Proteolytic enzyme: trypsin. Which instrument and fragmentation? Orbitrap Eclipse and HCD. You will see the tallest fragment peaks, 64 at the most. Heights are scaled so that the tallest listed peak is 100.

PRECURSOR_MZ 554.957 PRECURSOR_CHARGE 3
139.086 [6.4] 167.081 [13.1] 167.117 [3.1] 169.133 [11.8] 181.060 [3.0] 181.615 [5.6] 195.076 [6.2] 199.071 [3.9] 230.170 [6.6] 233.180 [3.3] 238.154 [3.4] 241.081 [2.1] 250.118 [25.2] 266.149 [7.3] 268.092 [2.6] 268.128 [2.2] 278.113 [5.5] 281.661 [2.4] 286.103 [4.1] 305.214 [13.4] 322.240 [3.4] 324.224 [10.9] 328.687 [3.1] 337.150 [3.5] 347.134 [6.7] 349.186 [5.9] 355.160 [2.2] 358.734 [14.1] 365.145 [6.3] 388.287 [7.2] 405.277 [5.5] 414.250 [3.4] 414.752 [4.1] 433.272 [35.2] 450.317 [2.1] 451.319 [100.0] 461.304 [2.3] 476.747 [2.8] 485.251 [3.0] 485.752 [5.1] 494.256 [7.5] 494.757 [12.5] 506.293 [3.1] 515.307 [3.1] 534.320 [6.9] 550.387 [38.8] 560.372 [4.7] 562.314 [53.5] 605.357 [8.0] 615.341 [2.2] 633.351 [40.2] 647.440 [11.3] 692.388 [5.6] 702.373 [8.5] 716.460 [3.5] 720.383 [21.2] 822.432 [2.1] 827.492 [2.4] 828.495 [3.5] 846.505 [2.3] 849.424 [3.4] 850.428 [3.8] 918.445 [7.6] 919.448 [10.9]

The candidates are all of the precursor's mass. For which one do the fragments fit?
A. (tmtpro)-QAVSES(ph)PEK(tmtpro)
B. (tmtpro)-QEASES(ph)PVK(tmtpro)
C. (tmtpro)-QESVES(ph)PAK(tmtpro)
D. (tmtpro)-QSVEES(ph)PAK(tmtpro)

(tmtpro)-QEASES(ph)PVK(tmtpro), candidate B. Count of matched b and y ions: 2 for A, 9 for B, 3 for C and 2 for D.

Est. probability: 0.99
Matched peaks: {"y1": 451.319, "y2": 550.387, "y3": 647.440, "y3 2+": 324.224, "b1": 433.272, "b2": 562.314, "b3": 633.351, "b4": 720.383, "b5": 849.424, "y4-H3PO4": 716.460, "y4-H3PO4 2+": 358.734, "b3-H2O": 615.341, "b4-H2O": 702.373, "b6-H3PO4": 918.445, "a1": 405.277, "a2": 534.320, "a3": 605.357, "a4": 692.388, "tag ion": 305.214}